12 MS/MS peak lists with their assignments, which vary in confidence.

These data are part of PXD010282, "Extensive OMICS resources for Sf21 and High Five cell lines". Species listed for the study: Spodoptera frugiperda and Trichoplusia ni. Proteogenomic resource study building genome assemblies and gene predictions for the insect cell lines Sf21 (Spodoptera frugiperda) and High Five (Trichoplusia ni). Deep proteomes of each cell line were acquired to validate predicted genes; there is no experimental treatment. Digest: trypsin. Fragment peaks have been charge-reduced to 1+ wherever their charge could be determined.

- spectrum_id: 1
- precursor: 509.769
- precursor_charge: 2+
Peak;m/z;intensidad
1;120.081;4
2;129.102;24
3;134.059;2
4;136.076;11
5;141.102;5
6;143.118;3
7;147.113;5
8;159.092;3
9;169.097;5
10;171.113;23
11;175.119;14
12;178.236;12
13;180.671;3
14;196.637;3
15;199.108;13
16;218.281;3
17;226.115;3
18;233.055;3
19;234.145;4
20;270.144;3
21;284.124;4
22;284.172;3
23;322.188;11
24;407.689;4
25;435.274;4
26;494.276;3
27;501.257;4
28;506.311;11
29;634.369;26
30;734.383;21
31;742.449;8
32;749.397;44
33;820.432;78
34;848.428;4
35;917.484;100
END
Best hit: TPAN[+0.9840]QAIFR
Confidence in the match: confident, 99%
Next best: none found
Neutral mass: 1017.523 Da
Order not shown by the fragments: none
Explained peaks: 120.08 is imm(F) | 141.10 is internal-PA-CO | 169.10 is internal-PA | 171.11 is a2 | 175.12 is y1 | 199.11 is b2 | 270.14 is b3 | 284.12 is internal-PAN[+0.9840] | 322.19 is y2 | 435.27 is y3 | 501.26 is p-NH3++ | 506.31 is y4 | 634.37 is y5 | 749.40 is y6 | 820.43 is y7 | 917.48 is y8

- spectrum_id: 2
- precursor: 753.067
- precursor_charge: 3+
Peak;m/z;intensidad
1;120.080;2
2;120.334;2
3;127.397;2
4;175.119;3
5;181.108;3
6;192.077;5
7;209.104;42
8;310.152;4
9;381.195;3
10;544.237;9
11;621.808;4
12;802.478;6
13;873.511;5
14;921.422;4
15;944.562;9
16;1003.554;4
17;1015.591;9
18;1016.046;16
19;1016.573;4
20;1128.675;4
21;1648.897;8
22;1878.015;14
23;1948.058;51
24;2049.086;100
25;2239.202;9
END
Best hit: AHTALDLAAQDLAAATAQTLLR, carrying a sodium ion in place of a proton (+21.982 Da) at an undetermined site
Confidence in the match: possible, 40%
Next best: none found
Neutral mass: 2256.179 Da
Explained peaks: 175.12 is y1 | 181.11 is a2 | 209.10 is b2 | 310.15 is b3 | 621.81 is b12++ | 802.48 is y7 | 873.51 is y8 | 944.56 is y9 | 1015.59 is y10 | 1016.05 is y20-H2O++ | 1128.68 is y11 | 1648.90 is y16 | 1948.06 is y19 | 2049.09 is y20

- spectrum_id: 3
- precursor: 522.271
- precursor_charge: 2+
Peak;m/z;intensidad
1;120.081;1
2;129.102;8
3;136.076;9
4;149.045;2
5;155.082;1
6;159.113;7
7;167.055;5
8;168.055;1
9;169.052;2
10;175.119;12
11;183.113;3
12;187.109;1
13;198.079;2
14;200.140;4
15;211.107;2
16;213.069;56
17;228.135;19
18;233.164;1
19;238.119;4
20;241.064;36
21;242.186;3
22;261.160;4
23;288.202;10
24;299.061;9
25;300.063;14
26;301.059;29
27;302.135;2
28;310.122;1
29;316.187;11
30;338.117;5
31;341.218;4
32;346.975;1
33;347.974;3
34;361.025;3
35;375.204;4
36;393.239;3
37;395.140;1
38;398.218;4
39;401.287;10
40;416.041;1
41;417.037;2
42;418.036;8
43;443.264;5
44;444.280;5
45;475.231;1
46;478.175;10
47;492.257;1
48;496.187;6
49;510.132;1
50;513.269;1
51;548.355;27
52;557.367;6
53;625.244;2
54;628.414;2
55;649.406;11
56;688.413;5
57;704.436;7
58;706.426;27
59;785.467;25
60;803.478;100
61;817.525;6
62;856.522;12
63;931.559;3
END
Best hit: C[+39.9949]PPGTFLLR
Confidence in the match: likely, 75%
Next best: none found
Neutral mass: 1042.527 Da
Explained peaks: 120.08 is imm(F) | 155.08 is internal-PG | 175.12 is y1 | 213.07 is a2 | 233.16 is internal-FL-CO | 241.06 is b2 | 261.16 is internal-FL | 288.20 is y2 | 310.12 is a3 | 338.12 is b3 | 393.24 is y7-H2O++ | 395.14 is b4 | 401.29 is y3 | 478.18 is b5-H2O | 496.19 is b5 | 513.27 is p-H2O++ | 548.36 is y4 | 625.24 is b6-H2O | 649.41 is y5 | 688.41 is y6-H2O | 706.43 is y6 | 785.47 is y7-H2O | 803.48 is y7

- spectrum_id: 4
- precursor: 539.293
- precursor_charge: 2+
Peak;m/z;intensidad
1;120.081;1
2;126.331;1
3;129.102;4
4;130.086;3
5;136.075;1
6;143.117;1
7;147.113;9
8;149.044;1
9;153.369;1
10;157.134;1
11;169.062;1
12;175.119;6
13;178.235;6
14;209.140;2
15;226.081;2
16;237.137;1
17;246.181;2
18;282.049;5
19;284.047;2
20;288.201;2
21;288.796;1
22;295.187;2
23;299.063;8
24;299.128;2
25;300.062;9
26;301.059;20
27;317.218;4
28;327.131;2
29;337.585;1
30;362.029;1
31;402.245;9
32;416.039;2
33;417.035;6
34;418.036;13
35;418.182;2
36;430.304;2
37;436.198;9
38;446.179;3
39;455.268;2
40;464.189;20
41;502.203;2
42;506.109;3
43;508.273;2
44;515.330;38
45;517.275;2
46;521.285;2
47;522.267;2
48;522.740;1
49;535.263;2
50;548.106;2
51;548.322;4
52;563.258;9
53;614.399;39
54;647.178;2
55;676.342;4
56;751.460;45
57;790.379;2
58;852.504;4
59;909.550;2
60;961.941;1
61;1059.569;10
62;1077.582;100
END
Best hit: AD[-18.0106]GTHVINLR
Confidence in the match: probable, 90%
Next best: none found
Neutral mass: 1076.571 Da
Order not shown by the fragments: A1-D2
Explained peaks: 169.06 is b2 | 175.12 is y1 | 209.14 is internal-HV-CO | 226.08 is b3 | 237.14 is internal-HV | 288.20 is y2 | 327.13 is b4 | 402.25 is y3 | 436.20 is a5 | 446.18 is b5-H2O | 455.27 is y8++ | 464.19 is b5 | 515.33 is y4 | 535.26 is a6 | 563.26 is b6 | 614.40 is y5 | 676.34 is b7 | 751.46 is y6 | 790.38 is b8 | 852.50 is y7 | 1077.58 is p

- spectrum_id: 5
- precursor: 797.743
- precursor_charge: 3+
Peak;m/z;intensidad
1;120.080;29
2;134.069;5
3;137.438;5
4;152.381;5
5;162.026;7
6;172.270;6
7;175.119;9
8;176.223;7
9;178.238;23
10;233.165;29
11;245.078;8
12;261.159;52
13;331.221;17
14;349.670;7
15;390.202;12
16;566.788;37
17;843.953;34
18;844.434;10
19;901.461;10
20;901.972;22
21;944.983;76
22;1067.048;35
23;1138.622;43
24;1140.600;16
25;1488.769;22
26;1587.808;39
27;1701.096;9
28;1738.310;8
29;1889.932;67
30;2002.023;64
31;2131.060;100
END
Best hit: LFEISDVVLQDSAAETGAVN[+0.9840]RR
Confidence in the match: probable, 90%
Next best: none found
From protein: Phenylalanine--tRNA ligase beta subunit (LOC113507104, A0A7E5WY30)
Protein positions: 471-492
Neutral mass: 2390.207 Da
Order not shown by the fragments: L1-F2, V8-D11, S12-A14, E15-N20
Explained peaks: 120.08 is imm(F) | 175.12 is y1 | 233.17 is a2 | 261.16 is b2 | 331.22 is y2 | 390.20 is b3 | 566.79 is y11++ | 843.95 is y16++ | 901.46 is y17++ | 944.98 is y18++ | 1488.77 is b14 | 1587.81 is y15 | 2002.02 is y19 | 2131.06 is y20

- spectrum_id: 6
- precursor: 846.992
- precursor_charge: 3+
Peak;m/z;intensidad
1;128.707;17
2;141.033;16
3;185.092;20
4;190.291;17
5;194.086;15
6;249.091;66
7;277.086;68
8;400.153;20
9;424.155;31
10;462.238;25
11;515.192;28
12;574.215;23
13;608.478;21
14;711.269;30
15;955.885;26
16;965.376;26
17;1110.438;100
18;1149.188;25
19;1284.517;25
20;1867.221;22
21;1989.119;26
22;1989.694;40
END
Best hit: M[+15.9949]EFSTPAAC[+57.0215]DESSPSSQHSSHDE
Confidence in the match: probable, 90%
Next best: none found
From protein: Glucosidase 2 subunit beta (LOC113496754, A0A7E5VUD8)
Protein positions: 502-524
Neutral mass: 2537.954 Da
Termini: one end was not made by the enzyme
Order not shown by the fragments: M1-E2, S4-E11, P14-Q17, H21-E23
Explained peaks: 185.09 is internal-SP | 249.09 is a2 | 277.09 is b2 | 400.15 is y3 | 424.16 is b3 | 515.19 is internal-PAAC[+57.0215]D | 574.22 is y5 | 711.27 is y6 | 1110.44 is y10 | 1284.52 is y12

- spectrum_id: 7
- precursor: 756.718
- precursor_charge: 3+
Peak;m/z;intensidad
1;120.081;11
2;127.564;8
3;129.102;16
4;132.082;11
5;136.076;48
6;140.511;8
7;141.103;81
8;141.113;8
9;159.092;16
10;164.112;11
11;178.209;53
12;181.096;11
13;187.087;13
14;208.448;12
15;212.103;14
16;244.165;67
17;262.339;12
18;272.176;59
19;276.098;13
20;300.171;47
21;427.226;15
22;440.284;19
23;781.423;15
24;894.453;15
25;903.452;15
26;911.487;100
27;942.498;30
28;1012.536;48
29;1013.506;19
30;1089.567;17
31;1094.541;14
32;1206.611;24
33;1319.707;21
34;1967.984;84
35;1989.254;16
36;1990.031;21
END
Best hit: LWYEDGAILGHTPQLHNFR selected as M+1
Confidence in the match: probable, 90%
Next best: none found
From protein: Mannosyl-oligosaccharide glucosidase (LOC113492303, A0A7E5VB83)
Protein positions: 211-229
Neutral mass: 2267.132 Da (M+1 peak)
Order not shown by the fragments: L1-W2, Y3-I8, G10-H11, P13-R19
Explained peaks: 120.08 is imm(F) | 136.08 is imm(Y) | 159.09 is imm(W) | 272.18 is a2 | 300.17 is b2 | 894.45 is y7-NH3 | 911.49 is y7 | 1012.54 is y8 | 1206.61 is y10 | 1319.71 is y11 | 1967.98 is y17

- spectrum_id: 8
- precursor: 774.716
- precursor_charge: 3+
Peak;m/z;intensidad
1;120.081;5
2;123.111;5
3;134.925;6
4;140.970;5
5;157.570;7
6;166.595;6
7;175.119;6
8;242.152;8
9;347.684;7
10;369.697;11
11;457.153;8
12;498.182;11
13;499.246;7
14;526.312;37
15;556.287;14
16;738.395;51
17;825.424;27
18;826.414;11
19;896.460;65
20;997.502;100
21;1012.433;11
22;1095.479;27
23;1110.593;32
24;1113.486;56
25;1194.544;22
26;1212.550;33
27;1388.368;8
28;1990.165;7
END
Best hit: [+43.0058]-VIYHPDEDTVITASPDHTIR
Confidence in the match: probable, 85%
Next best: none found
Neutral mass: 2321.126 Da
Order not shown by the fragments: V1-H4, P5-D8, P15-D16, H17-I19
Explained peaks: 175.12 is y1 | 369.70 is y6++ | 457.15 is internal-PDED | 526.31 is y4 | 556.29 is b4 | 738.40 is y6 | 825.42 is y7 | 826.41 is y15-H2O++ | 896.46 is y8 | 997.50 is y9 | 1012.43 is b8 | 1095.48 is b9-H2O | 1110.59 is y10 | 1113.49 is b9 | 1194.54 is b10-H2O | 1212.55 is b10

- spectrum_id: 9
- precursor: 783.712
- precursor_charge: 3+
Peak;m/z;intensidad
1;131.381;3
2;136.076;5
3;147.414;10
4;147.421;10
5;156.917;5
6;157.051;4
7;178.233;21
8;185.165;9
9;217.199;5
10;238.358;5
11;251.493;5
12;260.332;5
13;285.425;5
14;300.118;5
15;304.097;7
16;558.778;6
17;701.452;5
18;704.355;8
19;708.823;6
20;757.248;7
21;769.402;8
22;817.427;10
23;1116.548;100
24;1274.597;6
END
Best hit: LVAEDQLASM[+15.9949]SAPSDIQAMQAR selected as M+1
Confidence in the match: possible, 60%
Next best: none found
Neutral mass: 2348.114 Da (M+1 peak)
Explained peaks: 185.17 is a2 | 300.12 is internal-PSD | 558.78 is y10++ | 704.36 is y6 | 769.40 is b7 | 817.43 is y7 | 1116.55 is y10 | 1274.60 is y12

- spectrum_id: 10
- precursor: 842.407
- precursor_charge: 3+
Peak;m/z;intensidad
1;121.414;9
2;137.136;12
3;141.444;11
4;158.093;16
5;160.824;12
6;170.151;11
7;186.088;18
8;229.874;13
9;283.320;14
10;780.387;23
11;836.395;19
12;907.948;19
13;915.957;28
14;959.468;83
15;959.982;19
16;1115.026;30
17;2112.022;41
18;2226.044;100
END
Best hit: NALN[+0.9840]GHSASLSSMESEGEVPRPVR
Confidence in the match: possible, 60%
Next best: none found
Neutral mass: 2524.199 Da
Explained peaks: 158.09 is a2 | 186.09 is b2 | 780.39 is y14++ | 915.96 is y17++ | 959.47 is y18++ | 2112.02 is y20

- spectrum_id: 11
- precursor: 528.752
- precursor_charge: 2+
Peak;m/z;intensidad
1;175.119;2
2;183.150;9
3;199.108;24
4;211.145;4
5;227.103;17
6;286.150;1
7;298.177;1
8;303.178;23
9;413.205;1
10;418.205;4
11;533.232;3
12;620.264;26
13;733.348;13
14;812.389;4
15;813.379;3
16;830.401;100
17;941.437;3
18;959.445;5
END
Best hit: PEPLSDDQR
Confidence in the match: confident, 99%
Next best: none found
From protein: Very long-chain specific acyl-CoA dehydrogenase, mitochondrial (LOC113500974, A0A7E5WBC8)
Protein positions: 75-83
Neutral mass: 1055.489 Da
Termini: one end was not made by the enzyme
Order not shown by the fragments: none
Explained peaks: 175.12 is y1 | 183.15 is internal-PL-CO | 199.11 is a2 | 211.15 is internal-PL | 227.10 is b2 | 286.15 is y2-NH3 | 298.18 is internal-PLS | 303.18 is y2 | 413.21 is internal-PLSD | 418.21 is y3 | 533.23 is y4 | 620.26 is y5 | 733.35 is y6 | 812.39 is y7-H2O | 813.38 is y7-NH3 | 830.40 is y7 | 941.44 is y8-H2O | 959.45 is y8

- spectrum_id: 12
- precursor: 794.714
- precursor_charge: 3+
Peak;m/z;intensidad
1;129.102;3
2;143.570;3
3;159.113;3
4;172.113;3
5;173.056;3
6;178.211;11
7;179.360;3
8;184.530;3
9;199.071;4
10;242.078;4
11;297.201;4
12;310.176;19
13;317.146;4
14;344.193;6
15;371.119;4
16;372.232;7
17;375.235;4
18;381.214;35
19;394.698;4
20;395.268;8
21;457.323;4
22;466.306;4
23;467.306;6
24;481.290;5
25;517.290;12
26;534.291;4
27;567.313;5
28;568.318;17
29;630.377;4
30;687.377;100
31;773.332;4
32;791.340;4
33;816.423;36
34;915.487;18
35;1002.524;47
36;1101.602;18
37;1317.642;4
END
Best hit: N[+0.9840]GSETSLTSSTSQVSVEPSQSLR
Confidence in the match: probable, 90%
Next best: none found
From protein: choline-phosphate cytidylyltransferase (LOC113507902, A0A7E5X0E6)
Protein positions: 28-50
Neutral mass: 2381.120 Da
Order not shown by the fragments: N1-G2, S3-T8, S9-Q13, P18-Q20, S21-R23
Explained peaks: 173.06 is b2 | 242.08 is b3-H2O | 317.15 is internal-TSQ | 344.19 is y6++ | 371.12 is b4-H2O | 375.24 is y3 | 687.38 is y6 | 773.33 is b8-H2O | 791.34 is b8 | 816.42 is y7 | 915.49 is y8 | 1002.52 is y9 | 1101.60 is y10